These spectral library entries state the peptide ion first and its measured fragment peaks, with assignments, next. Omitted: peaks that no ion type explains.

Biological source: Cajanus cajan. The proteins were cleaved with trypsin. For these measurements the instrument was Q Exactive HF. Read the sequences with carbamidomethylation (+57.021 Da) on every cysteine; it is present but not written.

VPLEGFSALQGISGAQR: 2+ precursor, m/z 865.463
1) 169.134:11.1 a(2)
2) 175.119:31.8 y(1)
3) 183.149:34.5 internal PL-28
4) 197.129:43.0 b(2)
5) 211.144:16.2 internal PL
6) 310.212:12.4 b(3)
7) 340.187:41.0 internal PLE
8) 518.270:15.3 y(5)
9) 688.372:16.9 y(7)
10) 816.435:50.8 y(8)
11) 929.519:42.9 y(9)
12) 1000.550:36.2 y(10)
13) 1087.581:85.7 y(11)
14) 1234.660:19.0 y(12)
15) 1291.675:100.0 y(13)
16) 1420.718:50.4 y(14)
17) 1533.801:51.3 y(15)
Estimated confidence: 0.99